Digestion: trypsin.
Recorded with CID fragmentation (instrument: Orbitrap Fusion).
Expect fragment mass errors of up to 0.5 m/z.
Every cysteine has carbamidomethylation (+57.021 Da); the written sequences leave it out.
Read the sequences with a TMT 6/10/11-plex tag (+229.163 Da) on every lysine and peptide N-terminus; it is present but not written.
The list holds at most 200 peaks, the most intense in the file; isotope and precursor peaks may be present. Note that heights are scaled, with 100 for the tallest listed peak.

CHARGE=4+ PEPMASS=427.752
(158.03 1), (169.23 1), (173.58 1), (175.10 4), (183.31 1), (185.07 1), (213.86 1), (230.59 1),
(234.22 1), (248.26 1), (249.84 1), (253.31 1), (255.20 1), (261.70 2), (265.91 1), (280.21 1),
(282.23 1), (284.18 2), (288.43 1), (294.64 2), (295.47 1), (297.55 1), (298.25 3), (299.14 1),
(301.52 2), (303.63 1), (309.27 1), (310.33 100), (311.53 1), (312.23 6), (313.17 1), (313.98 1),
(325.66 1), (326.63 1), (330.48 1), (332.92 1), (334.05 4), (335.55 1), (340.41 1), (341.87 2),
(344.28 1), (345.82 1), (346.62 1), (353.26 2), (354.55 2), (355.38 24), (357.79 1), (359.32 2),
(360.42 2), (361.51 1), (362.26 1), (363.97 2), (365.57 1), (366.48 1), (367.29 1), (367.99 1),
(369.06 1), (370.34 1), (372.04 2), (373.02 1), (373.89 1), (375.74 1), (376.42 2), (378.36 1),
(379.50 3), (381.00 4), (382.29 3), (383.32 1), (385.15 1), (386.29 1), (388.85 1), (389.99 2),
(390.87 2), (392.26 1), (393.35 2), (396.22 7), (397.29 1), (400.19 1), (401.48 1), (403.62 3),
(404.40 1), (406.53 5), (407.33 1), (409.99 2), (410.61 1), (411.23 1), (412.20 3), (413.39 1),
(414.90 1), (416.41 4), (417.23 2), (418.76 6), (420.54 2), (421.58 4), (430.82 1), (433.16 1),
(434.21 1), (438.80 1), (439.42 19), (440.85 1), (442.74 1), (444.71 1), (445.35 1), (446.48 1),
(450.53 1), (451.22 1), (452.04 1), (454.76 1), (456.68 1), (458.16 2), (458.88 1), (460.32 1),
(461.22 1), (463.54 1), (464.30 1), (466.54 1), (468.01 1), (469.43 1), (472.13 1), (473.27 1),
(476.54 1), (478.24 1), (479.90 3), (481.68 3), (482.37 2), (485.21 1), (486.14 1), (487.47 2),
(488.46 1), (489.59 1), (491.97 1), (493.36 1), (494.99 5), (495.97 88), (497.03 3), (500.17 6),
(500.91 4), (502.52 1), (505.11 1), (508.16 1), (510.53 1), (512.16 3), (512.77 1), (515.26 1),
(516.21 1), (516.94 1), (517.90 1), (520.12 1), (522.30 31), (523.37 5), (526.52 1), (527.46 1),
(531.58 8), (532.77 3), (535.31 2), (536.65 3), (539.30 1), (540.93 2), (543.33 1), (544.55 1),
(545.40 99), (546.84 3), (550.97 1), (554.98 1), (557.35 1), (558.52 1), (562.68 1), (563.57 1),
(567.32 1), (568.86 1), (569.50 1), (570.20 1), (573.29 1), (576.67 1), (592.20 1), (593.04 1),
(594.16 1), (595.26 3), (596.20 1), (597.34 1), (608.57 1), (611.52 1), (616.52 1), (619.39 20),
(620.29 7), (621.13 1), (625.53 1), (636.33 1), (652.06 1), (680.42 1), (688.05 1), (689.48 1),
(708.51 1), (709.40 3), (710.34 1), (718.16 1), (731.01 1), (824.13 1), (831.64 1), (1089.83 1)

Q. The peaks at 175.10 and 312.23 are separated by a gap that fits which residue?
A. The separation is 137.13, consistent with histidine (H) at residue mass 137.06.

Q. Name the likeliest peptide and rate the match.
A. EVHNPALVPPIHR
Reliability: 0.99
Could also be: none

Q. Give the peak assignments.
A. 175.10 -> y1, 261.70 -> y4(2+), 298.25 -> b3(2+), 310.33 -> y5(2+), 312.23 -> y2, 355.38 -> b4(2+), 359.32 -> b1, 416.41 -> y7(2+), 439.42 -> b6(2+), 495.97 -> b7(2+), 522.30 -> y4, 523.37 -> y4 isotope, 545.40 -> b8(2+), 595.26 -> b3, 596.20 -> b3 isotope, 619.39 -> y5, 620.29 -> y5 isotope, 709.40 -> b4, 710.34 -> b4 isotope